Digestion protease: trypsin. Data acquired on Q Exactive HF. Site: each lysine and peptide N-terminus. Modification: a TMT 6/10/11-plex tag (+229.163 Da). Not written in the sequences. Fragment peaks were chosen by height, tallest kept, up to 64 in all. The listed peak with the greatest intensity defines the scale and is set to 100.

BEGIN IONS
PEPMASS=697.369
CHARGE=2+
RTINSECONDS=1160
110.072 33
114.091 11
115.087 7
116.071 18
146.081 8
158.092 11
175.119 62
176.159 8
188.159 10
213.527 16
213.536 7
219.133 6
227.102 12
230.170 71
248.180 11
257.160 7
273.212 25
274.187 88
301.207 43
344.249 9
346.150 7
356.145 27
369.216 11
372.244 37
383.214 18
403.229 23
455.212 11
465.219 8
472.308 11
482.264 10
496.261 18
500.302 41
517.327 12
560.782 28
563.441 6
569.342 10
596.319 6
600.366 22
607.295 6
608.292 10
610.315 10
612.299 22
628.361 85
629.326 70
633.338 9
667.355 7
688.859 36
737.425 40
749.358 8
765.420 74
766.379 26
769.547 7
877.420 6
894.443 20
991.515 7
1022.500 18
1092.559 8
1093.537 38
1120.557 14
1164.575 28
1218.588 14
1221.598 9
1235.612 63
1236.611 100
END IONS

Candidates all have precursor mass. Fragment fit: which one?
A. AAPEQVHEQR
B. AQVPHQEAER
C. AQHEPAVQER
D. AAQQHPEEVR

D

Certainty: 99%
Assignments: y2 274.187, b4 628.361, b5 765.420, cleaved tag 230.170, y5 629.326, y1 175.119, b1 301.207, b3 500.302, a5 737.425, y9 1093.537, b2 372.244, parent-NH3(2+) 688.859, immonium H 110.072, b8(2+) 560.782, internal-PEE 356.145, y6 766.379, a1 273.212, y3 403.229, y5-NH3 612.299, a4 600.366, y7 894.443, b5(2+) 383.214, b7(2+) 496.261, y8 1022.500, b8 1120.557, internal-PE 227.102, y1-NH3 158.092, internal-PEEV 455.212, a3 472.308, b9(2+) 610.315, a2 344.249, y6-NH3 749.358, a8 1092.559, internal-AQQH 465.219, b7 991.515, y2-NH3 257.160, y7-NH3 877.420